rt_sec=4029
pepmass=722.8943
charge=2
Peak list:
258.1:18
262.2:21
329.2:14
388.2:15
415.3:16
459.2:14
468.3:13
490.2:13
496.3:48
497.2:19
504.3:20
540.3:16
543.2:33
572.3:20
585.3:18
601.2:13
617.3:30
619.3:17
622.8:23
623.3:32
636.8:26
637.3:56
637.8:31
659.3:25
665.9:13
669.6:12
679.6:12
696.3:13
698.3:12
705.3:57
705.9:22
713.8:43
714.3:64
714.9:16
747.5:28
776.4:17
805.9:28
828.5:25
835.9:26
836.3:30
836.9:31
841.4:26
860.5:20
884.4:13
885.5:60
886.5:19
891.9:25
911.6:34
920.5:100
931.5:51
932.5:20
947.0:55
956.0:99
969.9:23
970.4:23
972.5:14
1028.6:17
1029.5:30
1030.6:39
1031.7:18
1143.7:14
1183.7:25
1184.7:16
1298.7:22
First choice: TAELVALKEVEDK
Confidence: confident
Modified residues: none; Calculated mass: 1443.7821 Da; Error: -5.6 ppm; Share of listed intensity explained: 31%; Bonds covered: 10 of 12; From protein: Centrosomal protein of 162 kDa (AB1Y20_020749, A0AB34JYA7); Location: 203-215; Measured neutral mass: 1443.774 Da; Residues whose order the peaks leave open: T1-A2, V10-E11
Marked peaks: 262.2 is y2, 415.3 is b4, 490.2 is y4, 496.3 is b5-H2O, 497.2 is b5-H2O 13C, 572.3 is y10++, 585.3 is b6, 619.3 is y5, 637.3 is y11++, 714.3 is p-H2O++, 747.5 is y6, 860.5 is y7, 931.5 is y8, 932.5 is y8 13C, 1030.6 is y9, 1031.7 is y9 13C, 1143.7 is y10, 1183.7 is b11, 1184.7 is b11 13C, 1298.7 is b12

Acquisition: Species of origin: Prymnesium parvum. Sample details: strain: 12B1; material: lyophilized cell pellet; extract: tryptic peptides (urea/SDS lysate). The peptides result from digestion with trypsin. Fragmentation was carried out by CID, with Orbitrap Fusion as the instrument. Fragment m/z values are accurate only to about 0.5.